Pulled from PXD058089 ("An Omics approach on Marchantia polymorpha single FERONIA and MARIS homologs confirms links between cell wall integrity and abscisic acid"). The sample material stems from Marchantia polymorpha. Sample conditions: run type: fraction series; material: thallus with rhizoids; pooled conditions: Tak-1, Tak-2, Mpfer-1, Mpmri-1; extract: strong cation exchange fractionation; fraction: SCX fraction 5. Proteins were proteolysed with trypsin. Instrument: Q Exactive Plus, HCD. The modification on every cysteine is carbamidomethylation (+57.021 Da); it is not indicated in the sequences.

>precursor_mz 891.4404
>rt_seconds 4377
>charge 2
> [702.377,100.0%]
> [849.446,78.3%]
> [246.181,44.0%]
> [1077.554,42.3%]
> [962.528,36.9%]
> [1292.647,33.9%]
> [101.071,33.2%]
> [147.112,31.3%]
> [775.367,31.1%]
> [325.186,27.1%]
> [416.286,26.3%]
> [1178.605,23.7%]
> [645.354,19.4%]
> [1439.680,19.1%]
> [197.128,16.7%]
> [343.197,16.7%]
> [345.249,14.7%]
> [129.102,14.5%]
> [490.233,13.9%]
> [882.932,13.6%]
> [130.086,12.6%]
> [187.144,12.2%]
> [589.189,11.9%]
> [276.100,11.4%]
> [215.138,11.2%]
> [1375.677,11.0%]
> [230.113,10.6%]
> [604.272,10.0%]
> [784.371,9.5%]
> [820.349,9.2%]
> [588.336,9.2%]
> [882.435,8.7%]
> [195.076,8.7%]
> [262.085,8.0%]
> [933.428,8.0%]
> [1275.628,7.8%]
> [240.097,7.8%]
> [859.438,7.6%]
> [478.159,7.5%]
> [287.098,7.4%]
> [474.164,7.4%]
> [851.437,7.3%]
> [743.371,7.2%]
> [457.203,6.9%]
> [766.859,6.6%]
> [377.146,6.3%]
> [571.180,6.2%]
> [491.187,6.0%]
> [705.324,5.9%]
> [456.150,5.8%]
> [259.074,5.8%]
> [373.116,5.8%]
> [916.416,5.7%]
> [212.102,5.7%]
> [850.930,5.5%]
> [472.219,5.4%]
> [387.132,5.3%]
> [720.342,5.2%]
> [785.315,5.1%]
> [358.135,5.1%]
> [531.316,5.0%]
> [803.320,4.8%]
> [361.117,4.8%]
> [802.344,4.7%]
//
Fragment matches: y8 at 702.377 | y9 at 849.446 | y2 at 246.181 | y11 at 1077.554 | y10 at 962.528 | y13 at 1292.647 | Imm-Q at 101.071 | y1 at 147.112 | y15-H2O²⁺ at 775.367 | b3-H2O at 325.186 | y4 at 416.286 | y12 at 1178.605 | y7 at 645.354 | y14 at 1439.680 | b2-H2O at 197.128 | b3 at 343.197 | y3 at 345.249 | y1-H2O at 129.102 | b4 at 490.233 | prec-NH3²⁺ at 882.932 | y1-NH3 at 130.086 | a2 at 187.144 | int. QM[Oxidation] at 276.100 | b2 at 215.138 | y14-CH4SO at 1375.677 | int. TQ at 230.113 | b5 at 604.272 | y15²⁺ at 784.371 | b7 at 820.349 | y6 at 588.336 | prec-H2O²⁺ at 882.435 | int. M[Oxidation]N at 262.085 | b8 at 933.428 | y13-NH3 at 1275.628 | prec-CH4SO²⁺ at 859.438 | int. M[Oxidation]NTD at 478.159 | int. GGGD at 287.098 | int. TQM[Oxidation] at 377.146 | int. TQM[Oxidation]N at 491.187 | b6 at 705.324 | int. TQ-H2O at 212.102 | b4-H2O at 472.219 | y14²⁺ at 720.342 | y5 at 531.316 | b7-NH3 at 803.320 | b7-H2O at 802.344
Possible peptides:
1. LTQM[Oxidation]NTDLFGGGDAVVK (near certain, 99%)
Mods: oxidation on M4; Chemical formula: C76H124N20O27S; Calculated monoisotopic mass: 1780.8666 Da; Intensity explained: 88%; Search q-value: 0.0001; Observed mass: 1780.866 Da